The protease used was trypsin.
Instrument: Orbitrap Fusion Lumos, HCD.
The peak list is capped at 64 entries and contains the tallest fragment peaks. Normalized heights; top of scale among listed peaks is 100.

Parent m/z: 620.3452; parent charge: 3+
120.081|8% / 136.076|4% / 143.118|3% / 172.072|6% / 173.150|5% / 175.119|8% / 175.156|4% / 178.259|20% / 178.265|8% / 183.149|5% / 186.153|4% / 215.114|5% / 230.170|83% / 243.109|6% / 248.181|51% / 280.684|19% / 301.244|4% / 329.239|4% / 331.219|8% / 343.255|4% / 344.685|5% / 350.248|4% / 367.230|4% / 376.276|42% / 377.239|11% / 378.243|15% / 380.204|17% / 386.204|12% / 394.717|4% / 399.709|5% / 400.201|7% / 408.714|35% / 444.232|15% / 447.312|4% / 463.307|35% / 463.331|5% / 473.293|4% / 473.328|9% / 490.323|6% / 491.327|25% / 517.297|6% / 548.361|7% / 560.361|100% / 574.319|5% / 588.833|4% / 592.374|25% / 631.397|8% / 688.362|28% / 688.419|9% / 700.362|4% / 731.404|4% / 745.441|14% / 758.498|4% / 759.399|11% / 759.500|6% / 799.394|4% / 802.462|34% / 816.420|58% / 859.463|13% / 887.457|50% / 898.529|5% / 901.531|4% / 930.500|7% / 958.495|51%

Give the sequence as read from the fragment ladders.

The 3+ precursor at m/z 620.3452 corresponds to a neutral mass of 1858.014 Da.

The y series is read from the C-terminus and starts from water plus a proton (19.018):
y1 376.276: +357.258 = K(+229.16)
y2 463.307: +87.031 = S
y3 560.361: +97.054 = P
y4 631.397: +71.036 = A
y5 688.419: +57.022 = G
y6 745.441: +57.022 = G
y7 802.462: +57.021 = G
y8 901.531: +99.069 = V
The last y ion falls 957.49 short of MH+, which corresponds to an open gap

b ladder, starting at 1.007 for a proton, read from the N-terminus:
b1 331.219: +330.212 = T with the terminal +229.16
b2 517.297: +186.078 = W
b3 574.319: +57.022 = G
b4 688.362: +114.043 = N
b5 759.399: +71.037 = A
b6 816.420: +57.021 = G
b7 887.457: +71.037 = A
b8 958.495: +71.038 = A

Answer: the peptide is (tmt)-TWGNAGAAVGGGAPSK(tmt), with calculated mass 1858.010 Da.

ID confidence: high
Annotated peaks:
560.361  y3+
230.170  whole tag
816.420  b6+
958.495  b8+
887.457  b7+
376.276  y1+
463.307  y2+
802.462  y7+
688.362  b4+
280.684  y3++
745.441  y6+
859.463  a7+
759.399  b5+
688.419  y5+
331.219  b1+
631.397  y4+
930.500  a8+
243.109  int(GNA)
172.072  int(GN)
517.297  b2+
574.319  b3+
799.394  b6-NH3+
731.404  a5+
901.531  y8+